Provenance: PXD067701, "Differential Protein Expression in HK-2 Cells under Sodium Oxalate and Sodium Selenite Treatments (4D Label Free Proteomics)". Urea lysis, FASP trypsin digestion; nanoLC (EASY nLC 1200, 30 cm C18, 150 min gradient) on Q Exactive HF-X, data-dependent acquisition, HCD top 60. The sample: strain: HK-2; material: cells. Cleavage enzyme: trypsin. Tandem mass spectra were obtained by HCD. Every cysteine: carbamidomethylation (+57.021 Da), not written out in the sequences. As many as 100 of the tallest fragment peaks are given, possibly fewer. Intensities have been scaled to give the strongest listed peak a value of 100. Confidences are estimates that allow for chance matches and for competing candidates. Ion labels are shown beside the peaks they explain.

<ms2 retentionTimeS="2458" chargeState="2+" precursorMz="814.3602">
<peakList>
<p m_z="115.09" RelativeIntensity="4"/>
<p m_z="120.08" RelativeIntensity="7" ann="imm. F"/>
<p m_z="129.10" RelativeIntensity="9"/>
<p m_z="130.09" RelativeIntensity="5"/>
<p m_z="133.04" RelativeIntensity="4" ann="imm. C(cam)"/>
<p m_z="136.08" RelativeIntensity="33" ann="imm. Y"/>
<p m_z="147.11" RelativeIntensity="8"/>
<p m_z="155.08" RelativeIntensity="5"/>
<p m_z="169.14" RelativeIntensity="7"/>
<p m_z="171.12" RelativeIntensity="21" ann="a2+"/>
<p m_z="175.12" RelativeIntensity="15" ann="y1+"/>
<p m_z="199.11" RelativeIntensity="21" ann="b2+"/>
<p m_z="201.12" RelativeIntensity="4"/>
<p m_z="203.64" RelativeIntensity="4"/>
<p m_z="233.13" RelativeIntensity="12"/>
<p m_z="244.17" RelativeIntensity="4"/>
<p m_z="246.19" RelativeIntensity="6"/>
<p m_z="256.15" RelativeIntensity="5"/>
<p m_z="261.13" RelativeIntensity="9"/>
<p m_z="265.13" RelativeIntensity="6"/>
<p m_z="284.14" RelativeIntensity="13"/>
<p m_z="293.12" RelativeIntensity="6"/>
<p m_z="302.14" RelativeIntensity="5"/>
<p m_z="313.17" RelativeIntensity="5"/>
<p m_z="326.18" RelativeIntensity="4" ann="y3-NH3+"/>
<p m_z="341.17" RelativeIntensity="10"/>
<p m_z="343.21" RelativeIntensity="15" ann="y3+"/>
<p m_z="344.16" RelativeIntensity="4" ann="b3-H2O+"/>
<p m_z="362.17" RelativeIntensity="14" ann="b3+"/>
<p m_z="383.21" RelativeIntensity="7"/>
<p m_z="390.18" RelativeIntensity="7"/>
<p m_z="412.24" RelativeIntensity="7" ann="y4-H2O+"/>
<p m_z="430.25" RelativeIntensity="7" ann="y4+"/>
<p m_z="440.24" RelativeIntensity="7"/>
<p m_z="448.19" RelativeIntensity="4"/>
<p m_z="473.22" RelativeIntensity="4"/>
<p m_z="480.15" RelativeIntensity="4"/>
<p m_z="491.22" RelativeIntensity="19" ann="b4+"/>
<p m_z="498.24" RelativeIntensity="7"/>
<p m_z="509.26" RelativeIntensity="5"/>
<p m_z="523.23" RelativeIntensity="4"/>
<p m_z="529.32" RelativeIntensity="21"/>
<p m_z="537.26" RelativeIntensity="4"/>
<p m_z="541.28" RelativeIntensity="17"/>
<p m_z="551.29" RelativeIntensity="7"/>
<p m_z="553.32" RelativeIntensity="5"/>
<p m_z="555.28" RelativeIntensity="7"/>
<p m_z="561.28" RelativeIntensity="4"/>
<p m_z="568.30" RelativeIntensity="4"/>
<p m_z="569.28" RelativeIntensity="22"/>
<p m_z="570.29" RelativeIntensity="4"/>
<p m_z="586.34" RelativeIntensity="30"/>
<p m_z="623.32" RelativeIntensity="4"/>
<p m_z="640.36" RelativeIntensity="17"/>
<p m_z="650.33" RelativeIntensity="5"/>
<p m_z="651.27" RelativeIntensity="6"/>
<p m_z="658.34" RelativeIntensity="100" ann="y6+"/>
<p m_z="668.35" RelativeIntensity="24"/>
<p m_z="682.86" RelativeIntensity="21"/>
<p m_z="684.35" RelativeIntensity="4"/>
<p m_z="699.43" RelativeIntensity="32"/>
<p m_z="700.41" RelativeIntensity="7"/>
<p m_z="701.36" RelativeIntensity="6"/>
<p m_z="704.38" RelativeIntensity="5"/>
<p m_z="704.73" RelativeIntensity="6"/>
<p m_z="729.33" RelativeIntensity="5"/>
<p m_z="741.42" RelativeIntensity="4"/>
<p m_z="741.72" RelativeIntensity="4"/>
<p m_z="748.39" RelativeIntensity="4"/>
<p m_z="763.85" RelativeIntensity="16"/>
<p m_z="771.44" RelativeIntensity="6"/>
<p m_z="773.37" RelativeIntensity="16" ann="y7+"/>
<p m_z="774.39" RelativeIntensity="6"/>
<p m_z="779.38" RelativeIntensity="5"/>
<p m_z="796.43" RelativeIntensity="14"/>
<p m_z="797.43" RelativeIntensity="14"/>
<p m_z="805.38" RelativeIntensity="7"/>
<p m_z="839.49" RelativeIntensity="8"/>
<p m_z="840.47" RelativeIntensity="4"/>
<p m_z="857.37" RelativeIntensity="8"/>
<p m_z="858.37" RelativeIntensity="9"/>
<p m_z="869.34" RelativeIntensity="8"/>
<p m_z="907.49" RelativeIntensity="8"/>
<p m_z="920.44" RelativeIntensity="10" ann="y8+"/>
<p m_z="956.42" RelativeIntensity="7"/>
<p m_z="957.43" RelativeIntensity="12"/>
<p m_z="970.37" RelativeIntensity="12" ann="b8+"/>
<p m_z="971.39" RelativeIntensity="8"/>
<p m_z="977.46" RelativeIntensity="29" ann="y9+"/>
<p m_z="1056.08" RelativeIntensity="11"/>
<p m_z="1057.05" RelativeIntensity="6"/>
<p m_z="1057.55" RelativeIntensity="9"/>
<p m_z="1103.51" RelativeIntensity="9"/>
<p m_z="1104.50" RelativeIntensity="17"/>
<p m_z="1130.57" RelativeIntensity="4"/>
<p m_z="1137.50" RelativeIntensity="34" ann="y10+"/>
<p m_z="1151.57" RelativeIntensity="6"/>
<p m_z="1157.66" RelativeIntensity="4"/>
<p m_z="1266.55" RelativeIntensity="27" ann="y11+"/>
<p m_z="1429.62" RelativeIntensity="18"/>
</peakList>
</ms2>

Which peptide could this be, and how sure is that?
TPYECGFDPMSPAR
Reliability: very high, 99%

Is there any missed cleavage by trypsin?
It has none.

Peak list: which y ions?
y1, y3, y4, y6, y7, y8, y9, y10 and y11.

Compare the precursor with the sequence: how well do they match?
Theoretical m/z = 814.3476, thus error = +15.5 ppm.